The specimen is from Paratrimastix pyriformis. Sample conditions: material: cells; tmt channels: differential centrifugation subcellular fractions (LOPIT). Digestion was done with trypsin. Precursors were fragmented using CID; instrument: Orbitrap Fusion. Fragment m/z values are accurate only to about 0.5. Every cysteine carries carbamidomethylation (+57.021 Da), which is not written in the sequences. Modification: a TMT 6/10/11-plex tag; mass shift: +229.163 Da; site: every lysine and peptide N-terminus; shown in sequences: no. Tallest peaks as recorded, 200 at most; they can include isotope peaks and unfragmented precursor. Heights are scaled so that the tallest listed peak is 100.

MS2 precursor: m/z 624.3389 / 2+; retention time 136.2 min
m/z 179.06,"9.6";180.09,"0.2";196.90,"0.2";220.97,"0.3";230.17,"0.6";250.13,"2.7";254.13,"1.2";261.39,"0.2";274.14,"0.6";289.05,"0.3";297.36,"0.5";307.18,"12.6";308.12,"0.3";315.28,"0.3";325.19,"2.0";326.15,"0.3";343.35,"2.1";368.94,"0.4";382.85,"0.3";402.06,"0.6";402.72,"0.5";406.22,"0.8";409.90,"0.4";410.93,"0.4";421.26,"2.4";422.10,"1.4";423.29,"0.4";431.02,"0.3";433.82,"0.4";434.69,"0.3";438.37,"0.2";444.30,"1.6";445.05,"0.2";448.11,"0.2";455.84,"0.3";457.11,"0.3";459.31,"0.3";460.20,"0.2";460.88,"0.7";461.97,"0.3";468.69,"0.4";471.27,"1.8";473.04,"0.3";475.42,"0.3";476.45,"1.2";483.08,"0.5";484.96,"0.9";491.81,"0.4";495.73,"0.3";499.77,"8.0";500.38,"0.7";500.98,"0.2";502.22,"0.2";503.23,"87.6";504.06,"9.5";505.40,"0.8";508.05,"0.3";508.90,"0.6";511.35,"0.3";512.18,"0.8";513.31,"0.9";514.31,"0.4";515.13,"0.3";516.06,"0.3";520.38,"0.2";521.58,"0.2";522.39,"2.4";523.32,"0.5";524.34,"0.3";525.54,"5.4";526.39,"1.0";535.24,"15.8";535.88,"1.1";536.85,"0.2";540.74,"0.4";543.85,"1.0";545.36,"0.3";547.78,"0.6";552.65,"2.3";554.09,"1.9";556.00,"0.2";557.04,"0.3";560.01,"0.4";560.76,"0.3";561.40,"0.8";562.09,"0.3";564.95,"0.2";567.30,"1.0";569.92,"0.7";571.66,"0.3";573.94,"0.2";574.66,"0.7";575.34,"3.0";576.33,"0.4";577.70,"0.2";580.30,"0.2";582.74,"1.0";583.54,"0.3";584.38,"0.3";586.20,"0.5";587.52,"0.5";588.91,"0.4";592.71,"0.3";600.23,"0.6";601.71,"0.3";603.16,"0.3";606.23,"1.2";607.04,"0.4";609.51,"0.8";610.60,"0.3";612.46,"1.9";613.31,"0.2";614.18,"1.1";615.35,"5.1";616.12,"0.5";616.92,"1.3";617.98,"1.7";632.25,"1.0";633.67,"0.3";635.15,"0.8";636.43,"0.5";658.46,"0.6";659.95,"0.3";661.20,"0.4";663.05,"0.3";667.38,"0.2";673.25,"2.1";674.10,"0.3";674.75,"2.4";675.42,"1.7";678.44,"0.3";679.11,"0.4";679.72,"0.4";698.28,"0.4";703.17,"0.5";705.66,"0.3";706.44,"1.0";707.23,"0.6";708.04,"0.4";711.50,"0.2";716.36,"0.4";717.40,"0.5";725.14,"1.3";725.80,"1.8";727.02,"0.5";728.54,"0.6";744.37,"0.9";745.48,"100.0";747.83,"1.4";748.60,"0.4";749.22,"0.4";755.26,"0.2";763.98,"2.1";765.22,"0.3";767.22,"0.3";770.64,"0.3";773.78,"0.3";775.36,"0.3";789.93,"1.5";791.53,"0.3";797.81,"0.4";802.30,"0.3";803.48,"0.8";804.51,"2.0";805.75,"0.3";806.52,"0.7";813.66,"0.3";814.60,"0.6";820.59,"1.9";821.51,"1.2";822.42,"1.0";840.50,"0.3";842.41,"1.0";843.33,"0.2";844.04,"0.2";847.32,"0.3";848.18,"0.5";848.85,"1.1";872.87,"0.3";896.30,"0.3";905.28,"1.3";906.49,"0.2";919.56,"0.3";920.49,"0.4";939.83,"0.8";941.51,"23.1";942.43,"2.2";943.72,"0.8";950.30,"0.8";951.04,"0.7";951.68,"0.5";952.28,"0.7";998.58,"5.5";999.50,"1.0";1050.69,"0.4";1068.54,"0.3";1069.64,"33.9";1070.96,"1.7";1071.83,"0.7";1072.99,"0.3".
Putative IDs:
- ITMGLPVGAC, probability 99%
Modifications: only the fixed ones | Elemental formula: C51[13C]4H95N12[15N]O15S2 | Error: +1.3 ppm | Explained intensity: 67% | Bonds covered: 7 of 9 | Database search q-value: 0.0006 | Precursor neutral mass: 1246.663 Da | Specificity: one end was not made by the enzyme
Explained peaks:
y1 179.06
y2 250.13
y3 307.18
b1 343.35
y5 503.23
y5 13C 504.06
b3 575.34
b3 13C 576.33
y7 673.25
y7 13C 674.10
b5 745.48
y8 804.51
b7 941.51
b7 13C 942.43
b8 998.58
b8 13C 999.50
b9 1069.64